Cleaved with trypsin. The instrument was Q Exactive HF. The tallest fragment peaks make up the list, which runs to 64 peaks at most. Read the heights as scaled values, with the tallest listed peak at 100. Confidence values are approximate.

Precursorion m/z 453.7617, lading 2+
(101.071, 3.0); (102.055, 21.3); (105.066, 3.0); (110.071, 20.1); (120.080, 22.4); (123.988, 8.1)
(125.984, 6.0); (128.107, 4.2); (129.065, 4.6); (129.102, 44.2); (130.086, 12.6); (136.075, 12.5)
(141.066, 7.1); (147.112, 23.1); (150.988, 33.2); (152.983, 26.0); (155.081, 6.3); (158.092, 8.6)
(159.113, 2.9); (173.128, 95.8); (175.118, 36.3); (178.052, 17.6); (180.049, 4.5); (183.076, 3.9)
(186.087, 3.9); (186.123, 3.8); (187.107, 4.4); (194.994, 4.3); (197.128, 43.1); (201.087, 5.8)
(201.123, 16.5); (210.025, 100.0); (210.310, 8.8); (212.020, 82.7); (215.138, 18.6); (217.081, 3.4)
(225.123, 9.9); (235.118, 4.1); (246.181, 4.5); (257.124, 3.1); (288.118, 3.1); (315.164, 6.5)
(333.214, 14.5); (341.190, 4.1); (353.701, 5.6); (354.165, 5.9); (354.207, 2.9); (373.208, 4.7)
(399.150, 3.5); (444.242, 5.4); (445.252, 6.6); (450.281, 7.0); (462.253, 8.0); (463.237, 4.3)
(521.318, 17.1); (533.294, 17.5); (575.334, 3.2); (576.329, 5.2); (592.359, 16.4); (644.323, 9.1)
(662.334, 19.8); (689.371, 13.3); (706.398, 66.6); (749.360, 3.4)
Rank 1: SINAAFKR - 0.99
Modifications: none
Molecular formula: C40H67N13O11
Error: +0.6 ppm
Share of listed intensity explained: 32%
Backbone bonds with an ion: 5 of 7
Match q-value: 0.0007
Neutral mass: 905.509 Da
Residues the ladder does not order: S1-I2, F6-K7
What each peak is:
- 173.13: a2
- 706.40: y6
- 175.12: y1
- 120.08: immonium F
- 521.32: y4
- 201.12: b2
- 592.36: y5
- 689.37: y6-NH3
- 158.09: y1-NH3
- 450.28: y3
- 315.16: b3
- 353.70: y6++
- 575.33: y5-NH3
- 257.12: internal NAA